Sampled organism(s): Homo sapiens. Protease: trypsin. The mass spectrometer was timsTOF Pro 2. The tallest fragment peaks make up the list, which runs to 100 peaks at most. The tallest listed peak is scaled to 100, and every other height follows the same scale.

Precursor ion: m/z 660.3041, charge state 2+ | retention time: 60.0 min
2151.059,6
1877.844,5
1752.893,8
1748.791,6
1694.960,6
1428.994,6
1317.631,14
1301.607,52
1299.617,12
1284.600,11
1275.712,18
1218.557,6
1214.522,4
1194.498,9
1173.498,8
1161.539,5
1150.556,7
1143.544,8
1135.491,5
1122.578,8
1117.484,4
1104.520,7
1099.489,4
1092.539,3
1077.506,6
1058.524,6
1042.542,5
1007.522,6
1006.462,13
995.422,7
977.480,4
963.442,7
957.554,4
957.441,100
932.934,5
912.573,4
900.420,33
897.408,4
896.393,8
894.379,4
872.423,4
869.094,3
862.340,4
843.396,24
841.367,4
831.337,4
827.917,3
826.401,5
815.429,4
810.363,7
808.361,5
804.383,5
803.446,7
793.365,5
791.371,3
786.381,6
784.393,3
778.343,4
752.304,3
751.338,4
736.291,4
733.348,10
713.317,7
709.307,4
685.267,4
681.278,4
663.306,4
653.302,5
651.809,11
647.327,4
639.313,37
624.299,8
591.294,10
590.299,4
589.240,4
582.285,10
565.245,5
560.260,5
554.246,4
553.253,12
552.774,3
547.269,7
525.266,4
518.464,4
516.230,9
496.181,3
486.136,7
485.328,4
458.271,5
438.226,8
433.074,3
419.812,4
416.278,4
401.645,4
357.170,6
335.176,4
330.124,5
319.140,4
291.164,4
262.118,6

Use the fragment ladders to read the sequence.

The uncharged mass of the precursor at m/z 660.3041 (2+) is 1318.594 Da.

y series (read from the C-terminus; start 19.018, water plus a proton):
y? 291.164: +272.146 = residues left unassigned
y? 438.226: +147.062 = F
y? 525.266: +87.040 = S
y? 582.285: +57.019 = G
y? 639.313: +57.028 = G
y? 786.381: +147.068 = F
y? 843.396: +57.015 = G
y? 900.420: +57.024 = G
y? 957.441: +57.021 = G
y? 1104.520: +147.079 = F
y? 1161.539: +57.019 = G
y? 1218.557: +57.018 = G
Last y -> MH+ (whole peptide): 101.04 = T

Combined: TGGFGGGFGGSF<272.146>. These steps give only the mass of each gap.

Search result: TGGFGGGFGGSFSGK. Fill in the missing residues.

272.146 Da is SGK, whose residues add up to 272.148.
The whole peptide comes to 1318.594 Da, against 1318.594 measured.

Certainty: high, 99%
Matched peaks:
| m/z | ion |
|---|---|
| 291.16 | y3 |
| 438.23 | y4 |
| 525.27 | y5 |
| 582.29 | y6 |
| 639.31 | y7 |
| 786.38 | y8 |
| 843.40 | y9 |
| 900.42 | y10 |
| 957.44 | y11 |
| 1104.52 | y12 |
| 1161.54 | y13 |
| 1218.56 | y14 |
| 1173.50 | b14 |
| 1143.54 | y13-H2O |
| 516.23 | b7-H2O |
| 262.12 | int(GGF) |
| 319.14 | int(GGFG) |